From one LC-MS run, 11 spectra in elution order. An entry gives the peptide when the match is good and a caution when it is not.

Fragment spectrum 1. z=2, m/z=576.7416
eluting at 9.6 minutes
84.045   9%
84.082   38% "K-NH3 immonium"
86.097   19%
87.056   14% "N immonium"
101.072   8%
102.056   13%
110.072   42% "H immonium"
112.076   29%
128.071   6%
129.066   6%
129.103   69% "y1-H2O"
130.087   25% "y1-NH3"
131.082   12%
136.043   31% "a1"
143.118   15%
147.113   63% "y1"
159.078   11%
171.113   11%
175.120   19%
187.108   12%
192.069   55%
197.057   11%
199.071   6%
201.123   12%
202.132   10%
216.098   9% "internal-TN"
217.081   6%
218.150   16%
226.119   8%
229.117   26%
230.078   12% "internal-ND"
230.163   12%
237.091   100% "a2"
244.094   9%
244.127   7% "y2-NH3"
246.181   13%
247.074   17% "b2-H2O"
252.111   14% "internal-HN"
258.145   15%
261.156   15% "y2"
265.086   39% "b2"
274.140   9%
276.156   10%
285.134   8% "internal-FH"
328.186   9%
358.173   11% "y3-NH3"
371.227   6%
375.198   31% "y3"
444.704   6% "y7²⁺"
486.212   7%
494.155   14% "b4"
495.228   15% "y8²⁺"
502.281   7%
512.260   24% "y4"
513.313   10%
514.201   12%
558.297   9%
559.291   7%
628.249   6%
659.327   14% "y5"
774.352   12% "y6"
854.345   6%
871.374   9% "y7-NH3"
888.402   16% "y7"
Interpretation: M[Dioxidation]TNDFHNNK (good)
Mods: dioxidation on M1; Calculated mass: 1151.4666 Da; Precursor neutral mass: 1151.469 Da

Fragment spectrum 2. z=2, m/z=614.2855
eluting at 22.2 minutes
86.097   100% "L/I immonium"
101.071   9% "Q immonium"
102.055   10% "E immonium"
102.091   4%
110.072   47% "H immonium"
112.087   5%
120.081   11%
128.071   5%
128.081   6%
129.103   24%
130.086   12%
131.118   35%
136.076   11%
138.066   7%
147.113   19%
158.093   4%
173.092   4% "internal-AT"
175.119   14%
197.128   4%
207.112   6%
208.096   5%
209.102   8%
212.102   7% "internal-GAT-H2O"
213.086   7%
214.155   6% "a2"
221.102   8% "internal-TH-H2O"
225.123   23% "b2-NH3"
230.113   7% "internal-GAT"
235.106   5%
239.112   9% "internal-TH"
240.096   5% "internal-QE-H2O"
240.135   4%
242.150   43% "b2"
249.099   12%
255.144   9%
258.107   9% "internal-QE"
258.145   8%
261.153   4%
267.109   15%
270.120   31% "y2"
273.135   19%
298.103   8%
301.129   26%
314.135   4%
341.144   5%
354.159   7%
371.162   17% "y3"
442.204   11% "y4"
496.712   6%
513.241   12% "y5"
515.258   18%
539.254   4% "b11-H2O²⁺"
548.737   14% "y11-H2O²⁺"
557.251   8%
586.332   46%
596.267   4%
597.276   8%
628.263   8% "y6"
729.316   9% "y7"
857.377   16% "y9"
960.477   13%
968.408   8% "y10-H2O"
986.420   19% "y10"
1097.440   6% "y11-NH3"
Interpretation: IQEGATDAATHN (firm)
Mods: none; Calculated mass: 1226.5527 Da; Precursor neutral mass: 1226.556 Da

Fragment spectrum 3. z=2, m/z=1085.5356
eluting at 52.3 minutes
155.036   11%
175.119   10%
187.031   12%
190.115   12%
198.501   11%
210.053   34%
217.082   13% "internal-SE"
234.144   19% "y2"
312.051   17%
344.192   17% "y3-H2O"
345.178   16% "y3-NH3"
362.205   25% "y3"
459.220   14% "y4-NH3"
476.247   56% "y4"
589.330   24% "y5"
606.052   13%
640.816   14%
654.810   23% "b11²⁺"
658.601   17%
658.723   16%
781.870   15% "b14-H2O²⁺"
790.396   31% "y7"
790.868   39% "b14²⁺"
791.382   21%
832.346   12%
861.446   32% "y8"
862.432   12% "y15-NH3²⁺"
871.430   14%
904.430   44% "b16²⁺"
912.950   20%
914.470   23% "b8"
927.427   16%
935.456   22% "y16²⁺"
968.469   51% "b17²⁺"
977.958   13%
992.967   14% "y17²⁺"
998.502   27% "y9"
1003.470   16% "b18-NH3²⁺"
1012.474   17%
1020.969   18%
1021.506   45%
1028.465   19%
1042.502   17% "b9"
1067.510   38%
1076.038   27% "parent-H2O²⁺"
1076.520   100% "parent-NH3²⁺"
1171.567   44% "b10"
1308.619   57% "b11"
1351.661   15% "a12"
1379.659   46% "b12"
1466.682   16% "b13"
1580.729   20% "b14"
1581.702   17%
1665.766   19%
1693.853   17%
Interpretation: LADELRSEQEHASNLNQSK picked at isotope +1 (firm)
Mods: none; Calculated mass: 2168.0458 Da; Precursor neutral mass: 2169.057 Da (M+1 peak)

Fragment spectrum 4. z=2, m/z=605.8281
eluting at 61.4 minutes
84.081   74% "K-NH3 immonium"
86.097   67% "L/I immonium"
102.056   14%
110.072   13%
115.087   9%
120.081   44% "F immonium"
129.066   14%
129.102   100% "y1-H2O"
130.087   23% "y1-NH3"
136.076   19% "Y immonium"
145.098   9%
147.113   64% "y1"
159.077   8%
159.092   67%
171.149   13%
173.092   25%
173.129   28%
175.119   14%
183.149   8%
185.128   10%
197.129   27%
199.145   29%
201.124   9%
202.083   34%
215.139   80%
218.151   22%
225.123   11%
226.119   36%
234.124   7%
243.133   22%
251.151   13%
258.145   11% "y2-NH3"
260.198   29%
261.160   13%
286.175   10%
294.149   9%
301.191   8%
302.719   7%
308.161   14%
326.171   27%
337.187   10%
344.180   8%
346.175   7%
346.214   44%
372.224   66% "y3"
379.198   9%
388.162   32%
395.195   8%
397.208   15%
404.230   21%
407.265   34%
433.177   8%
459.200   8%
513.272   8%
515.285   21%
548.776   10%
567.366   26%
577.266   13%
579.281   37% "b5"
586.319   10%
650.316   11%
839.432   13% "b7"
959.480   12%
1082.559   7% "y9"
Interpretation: KTDAYFLPQK (tentative)
Precursor neutral mass: 1209.642 Da

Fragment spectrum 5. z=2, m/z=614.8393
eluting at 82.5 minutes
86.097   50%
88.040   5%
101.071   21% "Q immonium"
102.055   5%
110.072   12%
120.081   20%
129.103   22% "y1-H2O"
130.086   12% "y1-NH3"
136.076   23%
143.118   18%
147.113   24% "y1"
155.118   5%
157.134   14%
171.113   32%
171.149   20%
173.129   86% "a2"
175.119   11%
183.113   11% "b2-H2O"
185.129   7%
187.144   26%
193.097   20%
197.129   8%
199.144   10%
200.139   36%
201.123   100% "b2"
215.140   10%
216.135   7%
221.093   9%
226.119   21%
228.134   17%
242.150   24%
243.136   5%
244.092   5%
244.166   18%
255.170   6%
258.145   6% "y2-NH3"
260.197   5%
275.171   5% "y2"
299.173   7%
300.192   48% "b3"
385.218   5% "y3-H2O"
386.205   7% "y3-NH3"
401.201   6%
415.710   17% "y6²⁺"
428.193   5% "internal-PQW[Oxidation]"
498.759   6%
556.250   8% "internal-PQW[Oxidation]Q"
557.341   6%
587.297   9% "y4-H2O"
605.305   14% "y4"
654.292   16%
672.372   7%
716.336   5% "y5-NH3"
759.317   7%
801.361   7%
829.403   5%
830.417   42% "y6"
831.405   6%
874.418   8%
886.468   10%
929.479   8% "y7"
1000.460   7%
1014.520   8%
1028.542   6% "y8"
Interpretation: TVVVPQW[Oxidation]QQK (fair)
Precursor neutral mass: 1227.664 Da

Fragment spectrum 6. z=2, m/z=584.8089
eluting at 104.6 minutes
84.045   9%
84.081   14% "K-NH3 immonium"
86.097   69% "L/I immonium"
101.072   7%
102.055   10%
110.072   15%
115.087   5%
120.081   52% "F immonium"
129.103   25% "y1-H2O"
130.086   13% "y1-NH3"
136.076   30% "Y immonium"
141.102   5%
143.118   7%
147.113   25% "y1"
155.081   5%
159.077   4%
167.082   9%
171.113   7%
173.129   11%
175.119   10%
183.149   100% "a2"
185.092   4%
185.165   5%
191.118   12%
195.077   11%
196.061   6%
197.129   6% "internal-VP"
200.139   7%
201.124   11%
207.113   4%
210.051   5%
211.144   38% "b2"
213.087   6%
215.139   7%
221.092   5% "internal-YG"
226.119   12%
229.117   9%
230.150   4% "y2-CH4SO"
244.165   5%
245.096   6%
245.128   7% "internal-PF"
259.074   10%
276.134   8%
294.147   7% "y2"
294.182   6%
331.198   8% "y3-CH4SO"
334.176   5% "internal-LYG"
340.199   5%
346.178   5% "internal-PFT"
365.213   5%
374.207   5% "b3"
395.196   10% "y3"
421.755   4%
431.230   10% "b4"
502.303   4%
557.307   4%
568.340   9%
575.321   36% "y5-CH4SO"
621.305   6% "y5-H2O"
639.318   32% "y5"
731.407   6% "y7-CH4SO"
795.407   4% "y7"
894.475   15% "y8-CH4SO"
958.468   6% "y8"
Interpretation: PLYGVPFTM[Oxidation]K (firm)
Mods: oxidation on M9; Calculated mass: 1167.5998 Da; Precursor neutral mass: 1167.603 Da

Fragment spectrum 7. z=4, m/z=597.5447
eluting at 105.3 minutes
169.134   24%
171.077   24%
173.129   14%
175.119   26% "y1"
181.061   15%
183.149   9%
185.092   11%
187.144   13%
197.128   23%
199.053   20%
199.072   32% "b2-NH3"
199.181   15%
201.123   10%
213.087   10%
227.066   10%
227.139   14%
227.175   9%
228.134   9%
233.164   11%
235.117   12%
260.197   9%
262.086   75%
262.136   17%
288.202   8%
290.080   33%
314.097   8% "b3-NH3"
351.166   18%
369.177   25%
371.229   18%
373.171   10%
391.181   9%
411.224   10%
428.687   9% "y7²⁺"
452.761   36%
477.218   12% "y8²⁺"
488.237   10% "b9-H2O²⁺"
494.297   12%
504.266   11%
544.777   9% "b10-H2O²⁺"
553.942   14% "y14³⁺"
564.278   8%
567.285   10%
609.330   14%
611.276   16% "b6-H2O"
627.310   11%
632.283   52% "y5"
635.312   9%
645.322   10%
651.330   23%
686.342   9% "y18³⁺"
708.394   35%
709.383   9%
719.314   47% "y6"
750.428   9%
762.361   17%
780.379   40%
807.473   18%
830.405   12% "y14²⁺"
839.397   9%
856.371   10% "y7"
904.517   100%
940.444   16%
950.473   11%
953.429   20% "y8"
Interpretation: QSDANLVHQLLTNPHSPAQ[Deamidated]C[Carbamidomethyl]R (good)
Mods: deamidation on Q19 and carbamidomethylation on C20; Calculated mass: 2386.1448 Da; Precursor neutral mass: 2386.150 Da

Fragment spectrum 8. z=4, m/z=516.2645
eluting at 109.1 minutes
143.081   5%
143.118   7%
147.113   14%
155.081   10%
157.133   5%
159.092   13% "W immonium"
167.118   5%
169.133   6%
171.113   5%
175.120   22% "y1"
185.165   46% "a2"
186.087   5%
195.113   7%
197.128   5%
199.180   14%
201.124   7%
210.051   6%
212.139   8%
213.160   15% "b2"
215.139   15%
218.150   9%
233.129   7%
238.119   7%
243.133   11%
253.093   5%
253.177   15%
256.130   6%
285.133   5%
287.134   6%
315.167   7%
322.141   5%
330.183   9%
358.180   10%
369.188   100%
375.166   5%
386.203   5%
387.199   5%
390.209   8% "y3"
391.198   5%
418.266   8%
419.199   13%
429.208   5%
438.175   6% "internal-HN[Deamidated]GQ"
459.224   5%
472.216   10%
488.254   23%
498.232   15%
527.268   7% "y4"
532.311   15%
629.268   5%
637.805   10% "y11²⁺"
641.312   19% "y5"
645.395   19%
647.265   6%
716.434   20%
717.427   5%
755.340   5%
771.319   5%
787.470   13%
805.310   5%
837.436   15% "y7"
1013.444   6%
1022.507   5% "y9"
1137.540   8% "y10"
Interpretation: LVIEWFHN[Deamidated]GQPVNHTNR (good)
Mods: deamidation on N8; Calculated mass: 2061.0181 Da; Precursor neutral mass: 2061.029 Da

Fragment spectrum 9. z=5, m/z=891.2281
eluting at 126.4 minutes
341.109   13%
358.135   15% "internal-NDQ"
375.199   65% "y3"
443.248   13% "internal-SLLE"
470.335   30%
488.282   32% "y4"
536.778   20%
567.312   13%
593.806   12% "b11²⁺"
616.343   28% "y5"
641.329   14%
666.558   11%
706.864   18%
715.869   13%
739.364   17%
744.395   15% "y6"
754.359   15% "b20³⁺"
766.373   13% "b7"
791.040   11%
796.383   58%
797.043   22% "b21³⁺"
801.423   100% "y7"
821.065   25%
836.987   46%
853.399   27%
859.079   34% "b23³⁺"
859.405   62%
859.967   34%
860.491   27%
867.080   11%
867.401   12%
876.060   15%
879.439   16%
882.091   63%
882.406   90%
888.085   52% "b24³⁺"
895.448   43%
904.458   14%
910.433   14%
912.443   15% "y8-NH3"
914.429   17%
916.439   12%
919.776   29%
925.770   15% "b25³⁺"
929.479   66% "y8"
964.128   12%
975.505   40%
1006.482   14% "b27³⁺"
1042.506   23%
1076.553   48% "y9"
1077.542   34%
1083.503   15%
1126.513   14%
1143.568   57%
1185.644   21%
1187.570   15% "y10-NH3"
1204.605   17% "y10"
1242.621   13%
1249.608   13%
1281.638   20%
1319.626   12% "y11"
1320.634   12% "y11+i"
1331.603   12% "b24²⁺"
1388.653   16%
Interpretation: HSLLEADIVAHQDRVGEM[Oxidation]NEQADSLLENDQFQGQQIAER picked at isotope +2 (tentative) / H[Oxidation]SLLEADIVAHQDRVGEMNEQADSLLENDQFQGQQIAER picked at isotope +2 (speculative) / HSLLEADIVAH[Oxidation]QDRVGEMNEQADSLLENDQFQGQQIAER picked at isotope +2 (speculative)
Precursor neutral mass: 4451.104 Da (M+2 peak)

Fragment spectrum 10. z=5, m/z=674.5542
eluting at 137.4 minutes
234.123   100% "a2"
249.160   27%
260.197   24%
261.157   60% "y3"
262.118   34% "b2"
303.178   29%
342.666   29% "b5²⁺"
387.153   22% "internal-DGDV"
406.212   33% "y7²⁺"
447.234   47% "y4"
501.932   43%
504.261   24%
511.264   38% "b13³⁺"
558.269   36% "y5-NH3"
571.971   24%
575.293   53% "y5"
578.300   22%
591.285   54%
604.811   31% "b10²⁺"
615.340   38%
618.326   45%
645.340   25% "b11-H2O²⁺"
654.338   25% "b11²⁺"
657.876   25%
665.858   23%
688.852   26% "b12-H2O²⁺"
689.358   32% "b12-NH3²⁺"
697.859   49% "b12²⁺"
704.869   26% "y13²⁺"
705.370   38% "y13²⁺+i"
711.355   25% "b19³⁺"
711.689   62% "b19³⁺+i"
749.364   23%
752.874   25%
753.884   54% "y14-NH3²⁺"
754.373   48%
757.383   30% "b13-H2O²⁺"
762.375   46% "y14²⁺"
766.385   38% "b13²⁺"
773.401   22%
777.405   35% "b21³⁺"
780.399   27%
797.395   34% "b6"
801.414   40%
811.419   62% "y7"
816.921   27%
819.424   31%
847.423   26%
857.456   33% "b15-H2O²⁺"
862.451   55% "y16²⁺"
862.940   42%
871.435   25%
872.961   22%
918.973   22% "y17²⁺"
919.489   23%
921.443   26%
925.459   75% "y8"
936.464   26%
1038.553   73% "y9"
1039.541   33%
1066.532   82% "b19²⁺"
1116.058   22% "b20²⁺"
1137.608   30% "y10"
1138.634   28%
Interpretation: NFEHRIPLNSVSHLSIDGDVVLNHVQWGGK picked at isotope +1 (firm)
Mods: none; Calculated mass: 3366.7222 Da; Precursor neutral mass: 3367.735 Da (M+1 peak)

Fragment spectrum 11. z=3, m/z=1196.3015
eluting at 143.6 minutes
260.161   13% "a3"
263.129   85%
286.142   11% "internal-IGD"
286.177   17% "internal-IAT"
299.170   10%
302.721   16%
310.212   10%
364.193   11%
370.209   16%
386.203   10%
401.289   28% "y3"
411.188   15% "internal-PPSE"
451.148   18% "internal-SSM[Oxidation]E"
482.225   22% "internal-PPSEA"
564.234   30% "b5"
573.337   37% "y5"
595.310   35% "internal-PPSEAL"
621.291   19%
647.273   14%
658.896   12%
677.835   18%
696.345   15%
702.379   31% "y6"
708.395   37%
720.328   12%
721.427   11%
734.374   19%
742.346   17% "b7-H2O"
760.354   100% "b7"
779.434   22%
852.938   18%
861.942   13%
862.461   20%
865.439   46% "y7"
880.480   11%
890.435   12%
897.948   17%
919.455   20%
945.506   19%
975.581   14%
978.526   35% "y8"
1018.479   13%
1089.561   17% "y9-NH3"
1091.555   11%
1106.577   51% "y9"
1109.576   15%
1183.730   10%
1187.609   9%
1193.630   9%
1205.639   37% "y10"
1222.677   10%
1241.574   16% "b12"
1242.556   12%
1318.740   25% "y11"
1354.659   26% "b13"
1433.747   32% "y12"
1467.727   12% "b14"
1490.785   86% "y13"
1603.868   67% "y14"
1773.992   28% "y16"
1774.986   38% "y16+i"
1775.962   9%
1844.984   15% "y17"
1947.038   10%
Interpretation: ISSM[Oxidation]EPVPPSEALIATTAGIIGDLVQLYEGDIIR picked at isotope +2 (firm)
Mods: oxidation on M4; Calculated mass: 3583.8695 Da; Precursor neutral mass: 3585.883 Da (M+2 peak)

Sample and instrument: The study covers Caenorhabditis elegans and Homo sapiens. Proteins were digested with trypsin. Run on Q Exactive HF, fragmented with HCD.